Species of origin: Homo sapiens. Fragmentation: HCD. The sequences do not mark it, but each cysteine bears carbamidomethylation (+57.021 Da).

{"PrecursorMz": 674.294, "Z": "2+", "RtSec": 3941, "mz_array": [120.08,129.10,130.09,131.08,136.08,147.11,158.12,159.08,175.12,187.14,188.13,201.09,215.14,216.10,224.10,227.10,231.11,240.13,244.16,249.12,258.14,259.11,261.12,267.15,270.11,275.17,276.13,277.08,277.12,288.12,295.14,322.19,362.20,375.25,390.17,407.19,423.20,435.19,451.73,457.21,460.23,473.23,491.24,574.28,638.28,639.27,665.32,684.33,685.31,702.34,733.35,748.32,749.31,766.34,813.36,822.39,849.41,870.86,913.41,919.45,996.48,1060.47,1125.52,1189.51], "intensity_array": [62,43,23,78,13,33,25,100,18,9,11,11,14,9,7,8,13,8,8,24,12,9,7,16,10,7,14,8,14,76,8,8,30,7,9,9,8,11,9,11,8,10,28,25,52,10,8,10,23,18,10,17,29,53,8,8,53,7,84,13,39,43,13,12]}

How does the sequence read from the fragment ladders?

The neutral mass calculated from the precursor m/z 674.294 and charge 2+ is 1346.573 Da.

In the y series, reading runs from the C-terminus and begins at water plus a proton (19.018):
y1 147.11: +128.09 = K
y2 275.17: +128.06 = Q
y3 362.20: +87.03 = S
y4 491.24: +129.04 = E
y5 638.28: +147.04 = M(+15.99)
y6 766.34: +128.06 = Q
y7 913.41: +147.07 = F
y8 1060.47: +147.06 = F
y9 1189.51: +129.04 = E
Remaining mass between the last y ion and MH+: 158.07 = a gap that could be A + S, or G + T

Starting from a proton (1.007), the b series reads from the N-terminus:
b2 159.08: +158.07 = a gap that could be A + S, or G + T
b3 288.12: +129.04 = E
b4 435.19: +147.07 = F

Reading, N- to C-terminus: [158.07 Da]EFFQM(ox)ESQK (unresolved stretches are given as masses).

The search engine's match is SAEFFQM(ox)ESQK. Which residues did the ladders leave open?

158.07: SA, 158.069 by calculation
Calculated mass 1346.581 Da; observed 1346.573 Da.

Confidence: confident
Ions assigned:
y_1 147.11
y_2 275.17
y_3 362.20
y_4 491.24
y_5 638.28
y_6 766.34
y_7 913.41
y_7²⁺ 457.21
y_8 1060.47
y_9 1189.51
b_2 159.08
b_3 288.12
b_4 435.19
y_1-H2O 129.10
y_1-NH3 130.09
y_2-NH3 258.14
y_4-H2O 473.23
y_5-CH4SO 574.28
y_6-CH4SO 702.34
y_6-H2O 748.32
y_6-NH3 749.31
y_7-CH4SO 849.41
y_8-CH4SO 996.48
y_9-CH4SO 1125.52
b_3-H2O 270.11
a_2 131.08
a_4 407.19
internal-AE 201.09
internal-SQ 216.10
internal-EF-CO 249.12
internal-EF-H2O 259.11
internal-FF-CO 267.15
internal-FQ 276.13
internal-M(ox)E 277.08
internal-EF 277.12
internal-FF 295.14
internal-FFQ 423.20
immonium F 120.08